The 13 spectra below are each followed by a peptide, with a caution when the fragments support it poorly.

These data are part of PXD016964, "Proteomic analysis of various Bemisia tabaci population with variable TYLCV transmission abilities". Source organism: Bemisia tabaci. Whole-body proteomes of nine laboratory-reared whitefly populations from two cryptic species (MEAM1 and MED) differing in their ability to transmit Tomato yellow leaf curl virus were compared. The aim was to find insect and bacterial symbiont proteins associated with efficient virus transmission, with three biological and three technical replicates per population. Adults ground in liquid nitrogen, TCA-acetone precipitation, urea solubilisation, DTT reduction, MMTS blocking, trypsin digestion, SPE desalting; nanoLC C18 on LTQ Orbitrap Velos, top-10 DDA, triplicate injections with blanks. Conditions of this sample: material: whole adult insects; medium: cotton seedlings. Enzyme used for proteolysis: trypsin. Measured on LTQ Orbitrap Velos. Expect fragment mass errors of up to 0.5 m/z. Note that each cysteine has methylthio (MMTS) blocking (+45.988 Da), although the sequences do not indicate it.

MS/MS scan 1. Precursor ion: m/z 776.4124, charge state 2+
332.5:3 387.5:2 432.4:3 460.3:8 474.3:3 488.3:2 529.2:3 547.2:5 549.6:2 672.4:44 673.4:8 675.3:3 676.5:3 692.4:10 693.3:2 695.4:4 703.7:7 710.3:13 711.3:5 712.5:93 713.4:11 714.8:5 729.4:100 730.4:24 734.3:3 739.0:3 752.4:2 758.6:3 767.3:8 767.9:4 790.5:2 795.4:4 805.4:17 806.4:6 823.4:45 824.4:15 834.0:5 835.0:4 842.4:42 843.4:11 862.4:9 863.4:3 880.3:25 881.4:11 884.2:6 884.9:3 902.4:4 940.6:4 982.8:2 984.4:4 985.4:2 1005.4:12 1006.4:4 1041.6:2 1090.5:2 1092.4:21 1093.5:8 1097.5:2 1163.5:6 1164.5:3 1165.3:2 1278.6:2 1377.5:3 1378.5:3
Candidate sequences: unknown

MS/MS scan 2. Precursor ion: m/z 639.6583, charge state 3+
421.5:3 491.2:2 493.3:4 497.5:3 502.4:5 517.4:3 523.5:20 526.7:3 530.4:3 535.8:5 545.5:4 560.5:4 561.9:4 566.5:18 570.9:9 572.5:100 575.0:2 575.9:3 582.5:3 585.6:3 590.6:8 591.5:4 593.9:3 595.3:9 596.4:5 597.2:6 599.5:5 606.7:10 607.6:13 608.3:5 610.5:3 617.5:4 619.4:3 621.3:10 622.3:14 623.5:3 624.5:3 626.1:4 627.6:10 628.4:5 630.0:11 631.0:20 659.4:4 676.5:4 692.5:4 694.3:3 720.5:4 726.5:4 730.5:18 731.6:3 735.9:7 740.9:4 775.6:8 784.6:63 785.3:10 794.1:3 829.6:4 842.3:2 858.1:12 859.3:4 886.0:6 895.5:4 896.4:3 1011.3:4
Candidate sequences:
* SDFPSDKHSSVAEQVRK (90%)
Marked peaks: 523.5 is y14³⁺; 530.4 is y4; 570.9 is y10²⁺; 572.5 is y15³⁺; 630.0 is b12²⁺; 659.4 is y5; 730.5 is y6; 731.6 is y6 isotope; 775.6 is y14-H2O²⁺; 784.6 is y14²⁺; 829.6 is y7; 858.1 is y15²⁺

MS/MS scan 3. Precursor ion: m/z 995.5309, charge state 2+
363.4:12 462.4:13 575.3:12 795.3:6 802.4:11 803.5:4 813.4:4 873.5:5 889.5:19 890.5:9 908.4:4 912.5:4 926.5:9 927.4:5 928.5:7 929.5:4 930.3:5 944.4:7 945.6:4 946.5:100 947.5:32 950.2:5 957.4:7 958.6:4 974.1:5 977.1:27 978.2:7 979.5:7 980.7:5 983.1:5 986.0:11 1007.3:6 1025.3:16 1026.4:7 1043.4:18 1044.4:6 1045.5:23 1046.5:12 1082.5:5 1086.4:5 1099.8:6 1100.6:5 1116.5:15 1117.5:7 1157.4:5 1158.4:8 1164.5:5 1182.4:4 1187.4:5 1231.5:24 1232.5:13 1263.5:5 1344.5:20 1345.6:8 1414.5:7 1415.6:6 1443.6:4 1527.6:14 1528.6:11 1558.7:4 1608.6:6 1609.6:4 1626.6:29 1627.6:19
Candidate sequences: none found

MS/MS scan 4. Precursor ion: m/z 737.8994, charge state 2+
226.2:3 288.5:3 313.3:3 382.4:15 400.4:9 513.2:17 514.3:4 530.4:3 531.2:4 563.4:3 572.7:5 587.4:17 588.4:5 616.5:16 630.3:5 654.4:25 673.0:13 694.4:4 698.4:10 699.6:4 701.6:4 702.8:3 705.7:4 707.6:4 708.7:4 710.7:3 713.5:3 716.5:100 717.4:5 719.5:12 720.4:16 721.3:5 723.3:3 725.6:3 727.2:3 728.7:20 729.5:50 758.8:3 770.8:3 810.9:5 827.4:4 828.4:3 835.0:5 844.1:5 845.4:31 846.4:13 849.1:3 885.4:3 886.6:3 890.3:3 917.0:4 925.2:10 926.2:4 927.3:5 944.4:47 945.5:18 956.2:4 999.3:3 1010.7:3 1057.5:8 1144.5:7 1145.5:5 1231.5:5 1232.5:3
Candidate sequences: no confident match

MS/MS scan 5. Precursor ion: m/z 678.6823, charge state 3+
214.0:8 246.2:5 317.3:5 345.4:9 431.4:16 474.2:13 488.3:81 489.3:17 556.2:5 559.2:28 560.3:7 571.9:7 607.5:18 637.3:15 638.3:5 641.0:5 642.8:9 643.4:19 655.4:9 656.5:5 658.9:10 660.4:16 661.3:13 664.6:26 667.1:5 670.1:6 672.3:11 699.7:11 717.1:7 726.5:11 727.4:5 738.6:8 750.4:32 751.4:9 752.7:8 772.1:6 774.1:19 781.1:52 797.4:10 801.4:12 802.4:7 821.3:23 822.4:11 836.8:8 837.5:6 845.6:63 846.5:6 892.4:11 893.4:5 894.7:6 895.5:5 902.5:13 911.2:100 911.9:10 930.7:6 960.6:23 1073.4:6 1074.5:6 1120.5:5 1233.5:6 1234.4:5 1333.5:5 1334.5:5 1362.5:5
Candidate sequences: unassigned

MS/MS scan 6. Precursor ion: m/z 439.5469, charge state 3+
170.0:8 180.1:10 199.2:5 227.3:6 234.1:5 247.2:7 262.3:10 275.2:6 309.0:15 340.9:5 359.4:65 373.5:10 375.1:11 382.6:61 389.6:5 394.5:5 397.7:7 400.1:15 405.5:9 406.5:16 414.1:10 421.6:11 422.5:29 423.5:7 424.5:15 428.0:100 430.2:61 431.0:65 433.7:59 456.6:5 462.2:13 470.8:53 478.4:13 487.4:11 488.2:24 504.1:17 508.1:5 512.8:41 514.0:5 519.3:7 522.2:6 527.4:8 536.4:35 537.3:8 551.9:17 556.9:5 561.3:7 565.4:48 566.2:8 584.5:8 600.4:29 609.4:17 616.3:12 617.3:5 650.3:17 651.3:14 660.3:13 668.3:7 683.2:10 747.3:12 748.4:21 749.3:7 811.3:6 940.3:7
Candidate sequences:
* EYFNFKEPSR (95%)
Marked peaks: 180.1 is y3²⁺; 262.3 is y2; 275.2 is b2-H2O; 309.0 is y5²⁺; 359.4 is y3; 382.6 is y6²⁺; 433.7 is p-H2O³⁺; 470.8 is b7-H2O²⁺; 488.2 is y4; 512.8 is y8²⁺; 519.3 is b8-H2O²⁺; 616.3 is y5; 617.3 is y5 isotope; 683.2 is b5-H2O

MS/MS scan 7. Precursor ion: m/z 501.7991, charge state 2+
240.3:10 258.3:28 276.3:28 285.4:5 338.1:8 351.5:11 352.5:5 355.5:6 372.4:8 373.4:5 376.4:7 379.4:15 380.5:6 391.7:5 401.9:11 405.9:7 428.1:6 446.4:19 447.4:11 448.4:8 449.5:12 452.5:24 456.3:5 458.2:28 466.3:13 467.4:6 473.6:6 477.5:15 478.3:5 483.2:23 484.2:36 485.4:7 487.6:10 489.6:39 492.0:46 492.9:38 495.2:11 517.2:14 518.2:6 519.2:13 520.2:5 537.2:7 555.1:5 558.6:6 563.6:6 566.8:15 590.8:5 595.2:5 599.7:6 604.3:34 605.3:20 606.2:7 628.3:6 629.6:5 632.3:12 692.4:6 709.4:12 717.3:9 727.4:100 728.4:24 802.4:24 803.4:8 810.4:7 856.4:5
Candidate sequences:
* VTGLLKDEK (75%)
Marked peaks: 240.3 is b3-H2O; 258.3 is b3; 276.3 is y2; 401.9 is y7²⁺; 452.5 is y8²⁺; 456.3 is a5; 466.3 is b5-H2O; 484.2 is b5; 519.2 is y4; 520.2 is y4 isotope; 632.3 is y5; 709.4 is b7-H2O; 727.4 is b7; 728.4 is b7 isotope; 802.4 is y7; 803.4 is y7 isotope; 856.4 is b8

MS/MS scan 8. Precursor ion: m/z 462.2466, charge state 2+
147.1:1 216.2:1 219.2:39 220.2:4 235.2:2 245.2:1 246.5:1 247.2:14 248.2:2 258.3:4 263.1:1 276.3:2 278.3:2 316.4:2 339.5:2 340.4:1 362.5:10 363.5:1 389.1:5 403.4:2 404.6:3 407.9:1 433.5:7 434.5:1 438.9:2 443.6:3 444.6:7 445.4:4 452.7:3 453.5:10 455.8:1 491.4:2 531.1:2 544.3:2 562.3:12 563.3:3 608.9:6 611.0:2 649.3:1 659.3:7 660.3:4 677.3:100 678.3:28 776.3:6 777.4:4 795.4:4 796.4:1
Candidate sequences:
* FVDEASKK (98%)
Marked peaks: 219.2 is a2; 247.2 is b2; 258.3 is y2-NH3; 339.5 is y6²⁺; 362.5 is y3; 363.5 is y3 isotope; 433.5 is y4; 434.5 is y4 isotope; 453.5 is p-H2O²⁺; 562.3 is b5 or y5; 659.3 is y6-H2O; 677.3 is y6; 678.3 is y6 isotope; 776.3 is y7

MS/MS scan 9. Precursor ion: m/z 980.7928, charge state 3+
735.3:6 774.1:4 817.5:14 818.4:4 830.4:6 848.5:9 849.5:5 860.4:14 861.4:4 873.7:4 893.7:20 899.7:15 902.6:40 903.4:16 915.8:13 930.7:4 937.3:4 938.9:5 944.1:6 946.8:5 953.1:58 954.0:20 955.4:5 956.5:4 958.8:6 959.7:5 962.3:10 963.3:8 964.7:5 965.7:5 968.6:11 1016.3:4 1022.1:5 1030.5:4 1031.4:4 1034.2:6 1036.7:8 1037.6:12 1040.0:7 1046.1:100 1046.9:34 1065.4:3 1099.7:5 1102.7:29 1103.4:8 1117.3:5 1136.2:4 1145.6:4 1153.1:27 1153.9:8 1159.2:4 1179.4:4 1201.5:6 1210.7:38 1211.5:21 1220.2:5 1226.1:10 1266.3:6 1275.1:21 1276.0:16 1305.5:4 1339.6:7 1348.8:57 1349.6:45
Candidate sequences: unidentified

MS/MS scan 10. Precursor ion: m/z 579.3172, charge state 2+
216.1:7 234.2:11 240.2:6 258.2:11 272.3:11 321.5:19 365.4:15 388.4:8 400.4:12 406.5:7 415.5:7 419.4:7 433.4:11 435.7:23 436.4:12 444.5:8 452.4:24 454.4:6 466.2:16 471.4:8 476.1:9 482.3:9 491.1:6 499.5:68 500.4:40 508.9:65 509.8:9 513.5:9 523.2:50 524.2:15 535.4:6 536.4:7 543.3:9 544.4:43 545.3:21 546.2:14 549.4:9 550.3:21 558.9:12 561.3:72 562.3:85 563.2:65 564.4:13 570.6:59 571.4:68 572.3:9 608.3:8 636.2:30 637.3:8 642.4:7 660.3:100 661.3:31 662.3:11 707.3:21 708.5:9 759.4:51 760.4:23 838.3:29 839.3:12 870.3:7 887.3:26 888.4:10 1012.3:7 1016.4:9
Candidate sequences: unknown

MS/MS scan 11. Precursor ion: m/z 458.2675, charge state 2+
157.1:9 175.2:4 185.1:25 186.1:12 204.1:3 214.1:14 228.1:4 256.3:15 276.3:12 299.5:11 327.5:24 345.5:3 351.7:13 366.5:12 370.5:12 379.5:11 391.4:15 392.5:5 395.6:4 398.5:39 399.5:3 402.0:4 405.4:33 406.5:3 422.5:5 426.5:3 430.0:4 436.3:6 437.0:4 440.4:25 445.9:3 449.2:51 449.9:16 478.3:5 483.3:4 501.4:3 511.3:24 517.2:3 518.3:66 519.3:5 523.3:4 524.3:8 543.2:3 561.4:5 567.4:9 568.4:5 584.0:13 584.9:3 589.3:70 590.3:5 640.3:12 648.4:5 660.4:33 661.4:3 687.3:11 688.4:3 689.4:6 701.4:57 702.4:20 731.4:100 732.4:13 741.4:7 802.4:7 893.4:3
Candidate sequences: unassigned

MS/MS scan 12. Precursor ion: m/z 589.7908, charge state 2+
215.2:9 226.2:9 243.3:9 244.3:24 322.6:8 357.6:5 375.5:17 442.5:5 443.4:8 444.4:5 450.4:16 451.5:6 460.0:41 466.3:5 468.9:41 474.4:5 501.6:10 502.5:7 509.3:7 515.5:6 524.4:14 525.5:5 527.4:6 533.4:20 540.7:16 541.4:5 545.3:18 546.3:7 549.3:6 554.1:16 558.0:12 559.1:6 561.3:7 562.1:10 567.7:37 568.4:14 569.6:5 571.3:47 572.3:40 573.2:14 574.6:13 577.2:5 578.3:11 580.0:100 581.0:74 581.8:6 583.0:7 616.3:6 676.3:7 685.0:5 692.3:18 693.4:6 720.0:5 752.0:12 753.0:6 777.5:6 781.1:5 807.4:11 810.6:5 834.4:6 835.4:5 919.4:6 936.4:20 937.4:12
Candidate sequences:
* LEEDNKQFR (98%)
Marked peaks: 215.2 is a2; 450.4 is y3; 451.5 is y3 isotope; 468.9 is y7²⁺; 533.4 is y8²⁺; 561.3 is y4-NH3; 578.3 is y4; 692.3 is y5; 693.4 is y5 isotope; 807.4 is y6; 919.4 is y7-NH3; 936.4 is y7; 937.4 is y7 isotope

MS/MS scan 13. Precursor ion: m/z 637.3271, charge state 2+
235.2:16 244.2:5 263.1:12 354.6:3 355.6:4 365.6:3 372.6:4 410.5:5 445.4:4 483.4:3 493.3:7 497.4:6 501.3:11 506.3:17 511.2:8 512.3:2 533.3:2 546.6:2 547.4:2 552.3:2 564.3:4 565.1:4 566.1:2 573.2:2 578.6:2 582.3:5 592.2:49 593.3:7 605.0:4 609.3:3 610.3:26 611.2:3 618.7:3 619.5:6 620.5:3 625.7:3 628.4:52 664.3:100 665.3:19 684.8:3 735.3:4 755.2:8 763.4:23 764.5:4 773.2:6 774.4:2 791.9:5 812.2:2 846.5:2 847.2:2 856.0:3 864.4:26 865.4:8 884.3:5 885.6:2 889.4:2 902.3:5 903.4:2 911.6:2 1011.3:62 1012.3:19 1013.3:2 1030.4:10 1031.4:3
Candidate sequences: unassigned